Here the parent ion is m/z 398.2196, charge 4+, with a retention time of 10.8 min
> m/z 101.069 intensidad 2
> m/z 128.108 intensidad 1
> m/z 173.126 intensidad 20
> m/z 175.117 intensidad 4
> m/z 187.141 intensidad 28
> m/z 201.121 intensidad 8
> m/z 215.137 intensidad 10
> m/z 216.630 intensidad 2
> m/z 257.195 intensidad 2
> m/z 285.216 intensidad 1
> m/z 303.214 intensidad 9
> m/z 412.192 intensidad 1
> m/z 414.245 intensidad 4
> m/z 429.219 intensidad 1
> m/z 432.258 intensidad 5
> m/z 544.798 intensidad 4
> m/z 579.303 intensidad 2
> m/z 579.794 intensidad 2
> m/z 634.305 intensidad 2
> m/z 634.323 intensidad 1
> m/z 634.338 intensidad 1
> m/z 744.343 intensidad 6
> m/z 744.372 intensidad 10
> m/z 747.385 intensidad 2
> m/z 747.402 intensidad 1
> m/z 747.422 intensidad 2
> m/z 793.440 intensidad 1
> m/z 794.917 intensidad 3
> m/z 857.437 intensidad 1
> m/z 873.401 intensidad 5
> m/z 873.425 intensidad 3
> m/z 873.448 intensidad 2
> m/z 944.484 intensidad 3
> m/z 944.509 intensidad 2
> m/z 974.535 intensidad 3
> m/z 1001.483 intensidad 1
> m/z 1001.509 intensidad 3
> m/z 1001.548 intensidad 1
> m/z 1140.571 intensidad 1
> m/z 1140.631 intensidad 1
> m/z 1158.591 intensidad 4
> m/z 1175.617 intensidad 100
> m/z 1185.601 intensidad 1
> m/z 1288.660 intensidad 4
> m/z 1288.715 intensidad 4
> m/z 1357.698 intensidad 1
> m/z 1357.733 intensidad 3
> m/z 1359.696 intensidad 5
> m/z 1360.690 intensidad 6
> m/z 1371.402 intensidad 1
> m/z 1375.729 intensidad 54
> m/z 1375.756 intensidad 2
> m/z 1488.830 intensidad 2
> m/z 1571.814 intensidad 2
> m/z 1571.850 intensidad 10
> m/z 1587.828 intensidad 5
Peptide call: TLSISNARISDEKR - confident, 99%
Modified residues: none
Chemical formula: C65H116N22O24
Share of listed intensity explained: 75%
Species: Homo sapiens
Precursor neutral mass: 1588.849 Da
Fragment annotation:
> m/z 101.069 intensidad 2 ?
> m/z 128.108 intensidad 1 ?
> m/z 173.126 intensidad 20 internal LS-CO
> m/z 175.117 intensidad 4 y1
> m/z 187.141 intensidad 28 a2
> m/z 201.121 intensidad 8 internal LS
> m/z 215.137 intensidad 10 b2
> m/z 216.630 intensidad 2 y3^2+
> m/z 257.195 intensidad 2 ?
> m/z 285.216 intensidad 1 ?
> m/z 303.214 intensidad 9 y2
> m/z 412.192 intensidad 1 ?
> m/z 414.245 intensidad 4 y3-H2O
> m/z 429.219 intensidad 1 internal SNAR
> m/z 432.258 intensidad 5 y3
> m/z 544.798 intensidad 4 y9^2+
> m/z 579.303 intensidad 2 y10-H2O^2+
> m/z 579.794 intensidad 2 b11^2+
> m/z 634.305 intensidad 2 ?
> m/z 634.323 intensidad 1 y5
> m/z 634.338 intensidad 1 ?
> m/z 744.343 intensidad 6 ?
> m/z 744.372 intensidad 10 ?
> m/z 747.385 intensidad 2 ?
> m/z 747.402 intensidad 1 y6
> m/z 747.422 intensidad 2 ?
> m/z 793.440 intensidad 1 ?
> m/z 794.917 intensidad 3 ?
> m/z 857.437 intensidad 1 ?
> m/z 873.401 intensidad 5 ?
> m/z 873.425 intensidad 3 ?
> m/z 873.448 intensidad 2 ?
> m/z 944.484 intensidad 3 ?
> m/z 944.509 intensidad 2 ?
> m/z 974.535 intensidad 3 y8
> m/z 1001.483 intensidad 1 ?
> m/z 1001.509 intensidad 3 ?
> m/z 1001.548 intensidad 1 ?
> m/z 1140.571 intensidad 1 b11-H2O
> m/z 1140.631 intensidad 1 ?
> m/z 1158.591 intensidad 4 b11
> m/z 1175.617 intensidad 100 y10
> m/z 1185.601 intensidad 1 ?
> m/z 1288.660 intensidad 4 ?
> m/z 1288.715 intensidad 4 y11
> m/z 1357.698 intensidad 1 ?
> m/z 1357.733 intensidad 3 y12-H2O
> m/z 1359.696 intensidad 5 ?
> m/z 1360.690 intensidad 6 ?
> m/z 1371.402 intensidad 1 ?
> m/z 1375.729 intensidad 54 y12
> m/z 1375.756 intensidad 2 ?
> m/z 1488.830 intensidad 2 y13
> m/z 1571.814 intensidad 2 ?
> m/z 1571.850 intensidad 10 ?
> m/z 1587.828 intensidad 5 ?

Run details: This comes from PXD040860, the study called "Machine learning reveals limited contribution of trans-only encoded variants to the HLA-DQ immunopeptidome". The sample under study is from Homo sapiens. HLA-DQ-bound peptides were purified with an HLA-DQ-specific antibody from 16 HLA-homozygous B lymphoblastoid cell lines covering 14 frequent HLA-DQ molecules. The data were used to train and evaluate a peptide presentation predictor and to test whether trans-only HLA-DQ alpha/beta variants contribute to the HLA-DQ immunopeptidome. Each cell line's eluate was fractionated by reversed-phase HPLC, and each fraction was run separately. Sample details: run type: fraction series; strain: IHW09031; material: HLA-homozygous B lymphoblastoid cells; medium: RPMI with 15% fetal bovine serum and sodium pyruvate; extract: HLA-DQ-bound peptides (SPVL3 antibody affinity eluate); fraction: RP-HPLC fraction 17. Digestion enzyme: none used. MS instrument: TripleTOF 5600.